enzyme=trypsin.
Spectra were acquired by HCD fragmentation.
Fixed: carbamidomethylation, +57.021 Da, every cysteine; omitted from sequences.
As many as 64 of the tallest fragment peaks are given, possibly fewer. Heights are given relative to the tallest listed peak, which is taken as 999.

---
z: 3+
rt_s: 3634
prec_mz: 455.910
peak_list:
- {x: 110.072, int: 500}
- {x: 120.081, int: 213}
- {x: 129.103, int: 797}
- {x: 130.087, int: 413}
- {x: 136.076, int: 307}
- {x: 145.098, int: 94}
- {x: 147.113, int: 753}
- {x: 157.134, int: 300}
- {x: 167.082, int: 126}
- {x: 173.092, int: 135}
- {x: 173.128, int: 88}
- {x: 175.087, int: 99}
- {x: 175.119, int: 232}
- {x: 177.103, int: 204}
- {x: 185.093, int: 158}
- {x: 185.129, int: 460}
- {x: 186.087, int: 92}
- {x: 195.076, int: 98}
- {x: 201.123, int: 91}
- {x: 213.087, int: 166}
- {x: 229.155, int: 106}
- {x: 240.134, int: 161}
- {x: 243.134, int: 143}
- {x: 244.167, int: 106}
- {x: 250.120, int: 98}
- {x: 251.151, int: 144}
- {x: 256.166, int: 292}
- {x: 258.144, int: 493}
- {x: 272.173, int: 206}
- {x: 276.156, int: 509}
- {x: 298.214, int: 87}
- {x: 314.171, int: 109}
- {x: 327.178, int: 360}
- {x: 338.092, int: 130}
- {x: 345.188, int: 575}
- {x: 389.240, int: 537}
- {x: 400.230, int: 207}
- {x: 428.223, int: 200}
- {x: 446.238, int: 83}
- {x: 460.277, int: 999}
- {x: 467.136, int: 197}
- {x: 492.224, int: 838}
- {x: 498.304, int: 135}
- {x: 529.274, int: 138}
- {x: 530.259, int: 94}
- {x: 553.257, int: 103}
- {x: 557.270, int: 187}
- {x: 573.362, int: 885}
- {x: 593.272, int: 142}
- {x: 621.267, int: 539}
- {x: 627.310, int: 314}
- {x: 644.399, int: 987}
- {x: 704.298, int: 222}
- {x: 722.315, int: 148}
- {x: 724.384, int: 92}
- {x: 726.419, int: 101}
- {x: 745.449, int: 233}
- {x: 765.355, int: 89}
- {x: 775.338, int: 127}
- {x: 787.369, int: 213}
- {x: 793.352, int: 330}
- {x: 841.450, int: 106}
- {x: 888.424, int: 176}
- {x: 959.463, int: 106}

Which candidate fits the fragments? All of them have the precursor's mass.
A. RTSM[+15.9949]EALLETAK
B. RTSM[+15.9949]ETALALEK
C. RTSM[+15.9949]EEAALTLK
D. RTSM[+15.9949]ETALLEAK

Answer: B

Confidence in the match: 90%
Annotated peaks:
y1	147.113
y2	276.156
y3	389.240
y4	460.277
y5	573.362
y6	644.399
y7	745.449
b3	345.188
b4	492.224
b5	621.267
b6	722.315
b7	793.352
y1-H2O	129.103
y1-NH3	130.087
y2-H2O	258.144
b3-H2O	327.178
b4-CH4SO	428.223
b5-CH4SO	557.270
b6-H2O	704.298
b7-H2O	775.338
b8-H2O	888.424
b9-H2O	959.463
a5	593.272
a7	765.355
internal TA-CO	145.098
internal AL-CO	157.134
internal TA	173.092
internal AL	185.129
internal LE	243.134
internal ALA	256.166
internal LAL	298.214
internal ALE	314.171